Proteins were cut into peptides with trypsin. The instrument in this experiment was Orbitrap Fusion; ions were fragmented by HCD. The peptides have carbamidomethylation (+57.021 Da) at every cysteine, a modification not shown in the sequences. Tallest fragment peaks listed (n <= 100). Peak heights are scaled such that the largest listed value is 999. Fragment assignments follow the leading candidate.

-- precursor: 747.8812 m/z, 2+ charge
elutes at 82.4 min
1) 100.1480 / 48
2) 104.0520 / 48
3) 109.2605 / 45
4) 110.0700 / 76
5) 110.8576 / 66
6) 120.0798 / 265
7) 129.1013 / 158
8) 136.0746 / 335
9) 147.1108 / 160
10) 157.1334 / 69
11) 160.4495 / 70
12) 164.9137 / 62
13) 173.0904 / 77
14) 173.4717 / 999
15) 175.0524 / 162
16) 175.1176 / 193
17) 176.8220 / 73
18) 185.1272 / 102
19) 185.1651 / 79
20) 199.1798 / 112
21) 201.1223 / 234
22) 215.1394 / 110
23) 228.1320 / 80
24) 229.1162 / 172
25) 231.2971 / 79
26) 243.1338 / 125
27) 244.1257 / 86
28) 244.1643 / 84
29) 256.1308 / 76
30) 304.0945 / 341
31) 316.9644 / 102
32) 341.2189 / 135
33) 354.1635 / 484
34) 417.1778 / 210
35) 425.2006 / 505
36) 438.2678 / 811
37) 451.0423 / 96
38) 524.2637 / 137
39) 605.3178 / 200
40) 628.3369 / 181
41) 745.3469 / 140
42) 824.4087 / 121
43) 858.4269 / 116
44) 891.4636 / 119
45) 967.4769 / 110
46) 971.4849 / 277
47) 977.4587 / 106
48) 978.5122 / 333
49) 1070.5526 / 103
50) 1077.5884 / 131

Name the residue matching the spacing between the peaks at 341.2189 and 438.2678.
Here the gap is 97.0489, a match for proline (P) with its residue mass of 97.0528.

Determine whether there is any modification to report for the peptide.
Yes. What should be reported: cyclisation to pyroglutamate on the N-terminus.

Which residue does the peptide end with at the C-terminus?
It is lysine (K).

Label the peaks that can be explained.
120.0798 (immonium F), 129.1013 (y1-H2O), 147.1108 (y1), 244.1643 (y2), 341.2189 (y3), 354.1635 (b3), 425.2006 (b4), 438.2678 (y4), 524.2637 (b5), 824.4087 (y8), 971.4849 (y9), 1070.5526 (y10)

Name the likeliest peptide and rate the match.
(-17.03)-QELAVFSSPDPPPK, 0.99

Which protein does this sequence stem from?
Talin-1 isoform X1 (ROHU_010429, A0A498LW71), residues 2111 to 2124 (not unique: other genes encoding it, 1).

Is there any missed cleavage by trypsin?
None were missed.

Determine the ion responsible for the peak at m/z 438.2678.
The peak at m/z 438.2678 is the ion y4, which here means the last 4 residues (PPPK), charge 1+.